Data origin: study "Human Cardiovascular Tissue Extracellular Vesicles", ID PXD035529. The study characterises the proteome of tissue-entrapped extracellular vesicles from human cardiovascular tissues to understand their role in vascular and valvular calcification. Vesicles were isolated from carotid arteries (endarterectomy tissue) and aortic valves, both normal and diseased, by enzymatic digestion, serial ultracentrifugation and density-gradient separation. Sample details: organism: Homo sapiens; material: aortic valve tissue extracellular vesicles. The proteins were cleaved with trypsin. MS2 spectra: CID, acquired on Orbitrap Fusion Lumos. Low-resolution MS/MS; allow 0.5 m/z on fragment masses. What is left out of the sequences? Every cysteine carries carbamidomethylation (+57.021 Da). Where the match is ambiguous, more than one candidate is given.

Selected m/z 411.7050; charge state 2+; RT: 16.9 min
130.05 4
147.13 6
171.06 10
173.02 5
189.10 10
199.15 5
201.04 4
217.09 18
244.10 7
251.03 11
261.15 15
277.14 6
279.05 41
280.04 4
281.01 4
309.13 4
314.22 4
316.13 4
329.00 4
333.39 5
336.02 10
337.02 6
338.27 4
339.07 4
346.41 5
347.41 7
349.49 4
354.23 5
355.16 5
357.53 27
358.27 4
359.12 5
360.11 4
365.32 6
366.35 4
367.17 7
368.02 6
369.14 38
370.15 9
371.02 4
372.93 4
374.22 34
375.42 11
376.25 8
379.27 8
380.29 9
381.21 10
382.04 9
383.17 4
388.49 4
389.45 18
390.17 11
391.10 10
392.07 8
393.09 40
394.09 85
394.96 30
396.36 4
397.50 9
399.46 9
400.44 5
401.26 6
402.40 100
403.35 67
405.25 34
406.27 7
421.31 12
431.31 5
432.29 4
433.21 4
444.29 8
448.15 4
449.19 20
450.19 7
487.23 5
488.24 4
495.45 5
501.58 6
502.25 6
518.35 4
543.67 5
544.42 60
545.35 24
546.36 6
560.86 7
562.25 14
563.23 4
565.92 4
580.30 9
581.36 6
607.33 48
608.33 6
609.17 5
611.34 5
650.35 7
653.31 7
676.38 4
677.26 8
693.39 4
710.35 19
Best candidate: DM(+31.99)GILNK (high)
Modified residues: dioxidation on M2
Calculated monoisotopic mass: 821.3953 Da
Cleavages seen: 5 of 6
Precursor neutral mass: 821.395 Da
Order not shown by the fragments: D1-M2
Explained peaks: 147.13 = y1 +K; 261.15 = y2 +N; 374.22 = y3 +L; 544.42 = y5 +GI; 279.05 = b2 +DM(+31.99); 336.02 = b3 +G; 449.19 = b4 +I; 562.25 = b5 +L; 676.38 = b6 +N; 130.05 = y1-NH3; 251.03 = a2; 402.40 = parent-H2O^2; 375.42 = y3 iso1; 450.19 = b4 iso1; 545.35 = y5 iso1; 563.23 = b5 iso1